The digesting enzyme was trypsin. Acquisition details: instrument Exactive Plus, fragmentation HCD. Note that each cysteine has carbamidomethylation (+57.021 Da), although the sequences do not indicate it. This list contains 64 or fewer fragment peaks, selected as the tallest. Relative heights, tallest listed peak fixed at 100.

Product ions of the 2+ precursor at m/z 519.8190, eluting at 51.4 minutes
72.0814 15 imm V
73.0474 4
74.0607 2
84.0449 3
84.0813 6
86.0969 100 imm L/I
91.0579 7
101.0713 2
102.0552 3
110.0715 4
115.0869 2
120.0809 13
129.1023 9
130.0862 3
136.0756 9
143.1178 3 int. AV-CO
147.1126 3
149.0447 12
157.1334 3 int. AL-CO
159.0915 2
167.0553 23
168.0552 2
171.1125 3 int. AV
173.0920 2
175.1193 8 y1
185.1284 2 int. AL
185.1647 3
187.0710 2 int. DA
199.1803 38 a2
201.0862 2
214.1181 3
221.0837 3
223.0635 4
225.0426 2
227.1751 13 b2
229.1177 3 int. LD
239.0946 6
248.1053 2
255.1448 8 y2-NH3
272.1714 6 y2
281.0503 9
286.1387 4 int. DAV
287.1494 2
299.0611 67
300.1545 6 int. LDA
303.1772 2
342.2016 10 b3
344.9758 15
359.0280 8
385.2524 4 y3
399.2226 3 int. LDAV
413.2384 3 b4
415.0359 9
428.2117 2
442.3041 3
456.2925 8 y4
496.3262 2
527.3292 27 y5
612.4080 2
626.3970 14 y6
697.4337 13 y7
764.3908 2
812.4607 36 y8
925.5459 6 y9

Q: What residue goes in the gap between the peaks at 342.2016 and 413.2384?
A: With a residue mass of 71.0371, alanine (A) matches the gap of 71.0368.

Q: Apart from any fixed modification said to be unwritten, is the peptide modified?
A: Negative.

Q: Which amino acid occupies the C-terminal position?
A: That is arginine (R).

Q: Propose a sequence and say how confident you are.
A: ILDAVAALPR
ID confidence: 0.99
Lower-ranked matches: -

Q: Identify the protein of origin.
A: Coenzyme A biosynthesis bifunctional protein CoaBC (coaBC, Q2RK29), residues 389 to 398.

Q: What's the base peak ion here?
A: That peak, m/z 86.0969, is imm L/I: the immonium ion of leucine or isoleucine.

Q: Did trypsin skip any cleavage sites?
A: No missed cleavages.

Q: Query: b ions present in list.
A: b2, b3 and b4.